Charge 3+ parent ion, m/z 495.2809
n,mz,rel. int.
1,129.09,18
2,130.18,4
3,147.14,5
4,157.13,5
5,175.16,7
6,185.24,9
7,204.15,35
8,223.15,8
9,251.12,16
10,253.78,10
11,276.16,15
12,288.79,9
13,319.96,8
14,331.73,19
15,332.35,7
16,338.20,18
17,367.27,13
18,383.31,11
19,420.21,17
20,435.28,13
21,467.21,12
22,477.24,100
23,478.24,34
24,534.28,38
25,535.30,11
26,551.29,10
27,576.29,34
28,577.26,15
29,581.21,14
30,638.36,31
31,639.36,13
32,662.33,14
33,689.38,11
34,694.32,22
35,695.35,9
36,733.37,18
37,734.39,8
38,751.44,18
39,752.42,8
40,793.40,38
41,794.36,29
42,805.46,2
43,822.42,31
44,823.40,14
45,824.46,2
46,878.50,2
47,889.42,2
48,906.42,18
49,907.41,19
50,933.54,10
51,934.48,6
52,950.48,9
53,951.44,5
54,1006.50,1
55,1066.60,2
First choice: EQIYKPHSIGALK [0.40]
Precursor neutral mass: 1482.821 Da
Ions assigned:
129.09  y1-H2O
147.14  y1
251.12  y5++
331.73  b5++
534.28  b4
535.30  b4 isotope
662.33  b5
805.46  y8-NH3
822.42  y8
823.40  y8 isotope
878.50  b7-H2O
933.54  y9-NH3
934.48  y9-NH3 isotope
950.48  y9
951.44  y9 isotope

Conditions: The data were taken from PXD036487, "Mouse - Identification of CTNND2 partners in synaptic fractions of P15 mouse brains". Sample organism: Mus musculus. Conditions of this sample: strain: Swiss; material: brain synaptic membrane fraction; time: postnatal day 15. Digestion of the proteins employed trypsin. Spectra were recorded on Orbitrap Fusion using HCD fragmentation. Low-resolution MS/MS; allow 0.5 m/z on fragment masses.